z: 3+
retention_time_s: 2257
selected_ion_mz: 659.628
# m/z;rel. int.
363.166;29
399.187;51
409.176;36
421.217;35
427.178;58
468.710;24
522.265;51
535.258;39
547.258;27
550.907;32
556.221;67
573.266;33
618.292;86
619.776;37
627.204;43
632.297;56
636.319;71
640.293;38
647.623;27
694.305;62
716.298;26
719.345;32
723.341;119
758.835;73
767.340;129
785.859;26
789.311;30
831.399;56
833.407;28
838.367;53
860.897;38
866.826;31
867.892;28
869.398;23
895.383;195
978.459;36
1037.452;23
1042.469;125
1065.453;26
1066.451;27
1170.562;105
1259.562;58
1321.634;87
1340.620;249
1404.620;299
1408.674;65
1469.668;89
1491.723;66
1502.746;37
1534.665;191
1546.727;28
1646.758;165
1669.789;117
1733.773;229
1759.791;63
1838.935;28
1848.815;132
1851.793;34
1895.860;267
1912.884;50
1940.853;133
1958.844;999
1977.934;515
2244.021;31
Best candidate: QDSLESM(ox)KFGDSNTVM(ox)R (0.99)
Calculated monoisotopic mass: 1975.8615 Da; Bond coverage: 13 of 16; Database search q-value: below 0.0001; Source protein: Desmoplakin (DSP, P15924); Residues: 909-925; Taxon: Homo sapiens; Precursor neutral mass: 1975.862 Da
Fragment assignments:
int SM(ox)K: 363.166
y3+: 421.217
b4-NH3+: 427.178
y4+: 522.265
b5-NH3+: 556.221
y5-H2O+: 618.292
y5+: 636.319
y12-NH3++: 694.305
y6+: 723.341
y13-NH3++: 758.835
y13++: 767.340
b7-H2O+: 789.311
y7+: 838.367
y8+: 895.383
y9-CH4SO+: 978.459
y9+: 1042.469
b9-NH3+: 1065.453
b9-NH3+ M+1: 1066.451
y10+: 1170.562
y12-CH4SO+: 1340.620
y12+: 1404.620
y13-CH4SO+: 1469.668
y14+: 1646.758
y15-CH4SO+: 1669.789
y15+: 1733.773
y16+: 1848.815

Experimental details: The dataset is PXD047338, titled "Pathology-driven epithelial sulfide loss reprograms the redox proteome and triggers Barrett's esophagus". Sampled organism(s): Homo sapiens. The sample: material: esophageal biopsy. The peptides come from proteins digested with trypsin. Measured on timsTOF Pro 2.